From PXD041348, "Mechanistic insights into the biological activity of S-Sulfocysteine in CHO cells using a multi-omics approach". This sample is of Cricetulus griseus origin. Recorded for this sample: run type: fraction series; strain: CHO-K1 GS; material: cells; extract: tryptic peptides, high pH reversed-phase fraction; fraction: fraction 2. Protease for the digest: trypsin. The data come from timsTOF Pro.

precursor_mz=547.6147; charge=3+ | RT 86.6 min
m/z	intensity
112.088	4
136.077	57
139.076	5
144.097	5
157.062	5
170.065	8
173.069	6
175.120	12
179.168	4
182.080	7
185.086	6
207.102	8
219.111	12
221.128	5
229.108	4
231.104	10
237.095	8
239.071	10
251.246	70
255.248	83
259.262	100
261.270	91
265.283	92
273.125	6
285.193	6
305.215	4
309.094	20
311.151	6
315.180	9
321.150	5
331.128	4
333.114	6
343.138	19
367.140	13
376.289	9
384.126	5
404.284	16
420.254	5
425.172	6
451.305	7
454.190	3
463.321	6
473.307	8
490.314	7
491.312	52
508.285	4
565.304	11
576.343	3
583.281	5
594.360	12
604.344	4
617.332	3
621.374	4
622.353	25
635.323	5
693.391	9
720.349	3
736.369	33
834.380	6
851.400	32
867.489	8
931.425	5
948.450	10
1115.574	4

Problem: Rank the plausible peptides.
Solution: [TMTpro]-VSMAPDGNGGLYR
Assignment confidence: 99%

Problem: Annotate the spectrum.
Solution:
y1 +R 175.12
y4 +GLY 508.29
y5 +G 565.30
y7 +GN 736.37
y8 +D 851.40
y9 +P 948.45
b1 +[TMTpro]-V 404.28
b2 +S 491.31
b3 +M 622.35
b4 +A 693.39
y2-NH3 321.15
y8-NH3 834.38
y9-NH3 931.43
b2-H2O 473.31
b3-H2O 604.34
a1 376.29
a2 463.32
a3 594.36
imm. R-NH3 112.09
imm. Y 136.08
whole tag 305.22